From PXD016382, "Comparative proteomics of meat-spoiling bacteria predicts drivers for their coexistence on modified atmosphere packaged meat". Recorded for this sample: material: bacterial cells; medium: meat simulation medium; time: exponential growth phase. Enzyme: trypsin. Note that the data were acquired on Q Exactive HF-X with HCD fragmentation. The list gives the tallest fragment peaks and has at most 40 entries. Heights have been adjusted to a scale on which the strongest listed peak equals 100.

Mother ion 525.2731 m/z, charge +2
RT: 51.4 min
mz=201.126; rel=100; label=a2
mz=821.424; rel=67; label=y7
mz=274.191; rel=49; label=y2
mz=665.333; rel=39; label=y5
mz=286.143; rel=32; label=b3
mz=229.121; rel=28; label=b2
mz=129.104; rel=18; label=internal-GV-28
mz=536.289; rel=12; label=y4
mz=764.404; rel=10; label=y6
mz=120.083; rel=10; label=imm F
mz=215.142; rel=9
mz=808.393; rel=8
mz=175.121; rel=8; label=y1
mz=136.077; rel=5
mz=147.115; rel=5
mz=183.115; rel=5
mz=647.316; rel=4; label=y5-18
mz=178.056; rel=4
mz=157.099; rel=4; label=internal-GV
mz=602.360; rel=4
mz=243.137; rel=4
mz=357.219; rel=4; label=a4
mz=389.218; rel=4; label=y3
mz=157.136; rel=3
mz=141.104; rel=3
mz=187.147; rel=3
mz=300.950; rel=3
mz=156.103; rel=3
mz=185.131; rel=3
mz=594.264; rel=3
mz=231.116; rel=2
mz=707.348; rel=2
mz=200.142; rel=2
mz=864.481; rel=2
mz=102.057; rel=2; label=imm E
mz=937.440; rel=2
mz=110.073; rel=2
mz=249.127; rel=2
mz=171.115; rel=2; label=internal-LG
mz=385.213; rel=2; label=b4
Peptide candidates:
* DLGVEFDVR	firm, 99%
Modifications: none; Molecular formula: C46H72N12O16; Calculated mass: 1048.5189 Da; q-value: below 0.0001; From protein: PTS system mannose-specific EIIAB component (KII88_09040, A0AB35G189); Location: 288-296